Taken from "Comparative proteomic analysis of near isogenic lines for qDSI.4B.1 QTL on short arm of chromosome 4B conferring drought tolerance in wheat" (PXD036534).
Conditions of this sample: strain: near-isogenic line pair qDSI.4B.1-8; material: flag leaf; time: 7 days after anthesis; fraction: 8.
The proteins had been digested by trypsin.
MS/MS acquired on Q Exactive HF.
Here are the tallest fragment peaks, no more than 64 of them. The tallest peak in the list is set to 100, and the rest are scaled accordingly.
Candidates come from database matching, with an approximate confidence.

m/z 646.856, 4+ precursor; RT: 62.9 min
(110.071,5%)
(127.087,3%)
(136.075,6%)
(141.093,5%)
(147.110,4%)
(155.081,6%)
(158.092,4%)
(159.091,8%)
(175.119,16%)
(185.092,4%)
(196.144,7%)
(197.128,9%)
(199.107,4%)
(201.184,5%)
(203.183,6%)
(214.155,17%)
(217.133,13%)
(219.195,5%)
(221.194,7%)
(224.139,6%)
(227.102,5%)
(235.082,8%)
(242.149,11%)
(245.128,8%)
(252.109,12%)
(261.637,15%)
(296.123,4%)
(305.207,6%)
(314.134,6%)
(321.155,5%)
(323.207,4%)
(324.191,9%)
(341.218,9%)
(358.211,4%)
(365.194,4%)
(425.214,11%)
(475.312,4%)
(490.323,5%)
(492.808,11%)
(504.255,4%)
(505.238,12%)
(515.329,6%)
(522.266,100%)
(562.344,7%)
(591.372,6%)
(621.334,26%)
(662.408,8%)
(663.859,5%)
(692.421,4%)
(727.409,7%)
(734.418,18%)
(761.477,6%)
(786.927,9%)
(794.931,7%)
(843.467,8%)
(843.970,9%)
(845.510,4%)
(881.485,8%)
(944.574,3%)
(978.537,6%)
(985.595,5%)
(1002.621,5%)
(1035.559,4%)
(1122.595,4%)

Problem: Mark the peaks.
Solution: y1 +R (175.119), y3 +SY (425.214), y4 +P (522.266), y4^2 (261.637), y5 +V (621.334), y6 +L (734.418), y7 +F (881.485), y8 +P (978.537), y9 +G (1035.559), y10 +S (1122.595), b2 +QL (242.149), b3 +V (341.218), b7 (1002.621), y1-NH3 (158.092), y2-NH3 (321.155), y4-H2O (504.255), y4-NH3 (505.238), b2-H2O (224.139), b3-H2O (323.207), b3-NH3 (324.191), b7-NH3 (985.595), b7-H2O^2 (492.808), b13-H2O^2 (794.931), b14-H2O^2 (843.467), a2 (214.155), int(GP-CO) (127.087), int(GP) (155.081), int(PS) (185.092), int(VP) (197.128), int(PE-CO) (199.107), int(PF-CO) (217.133), int(PE) (227.102), int(PF) (245.128), int(PES-H2O) (296.123), int(PES) (314.134), int(PFL) (358.211), int(TGK[+304.2054]) (591.372), int(ATGK[+304.2054]) (662.408), Imm-Y (136.075), b14-H2O^2 M+1 (843.970)

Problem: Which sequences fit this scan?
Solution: QLVATGK[+304.2054]PESFSGPFLVPSYR
Chance of being right: 99%

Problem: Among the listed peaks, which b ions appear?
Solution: b2, b3 and b7.

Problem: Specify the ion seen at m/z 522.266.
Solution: The ion at m/z 522.266 is y4, corresponding to the last 4 residues (PSYR), charge 1+.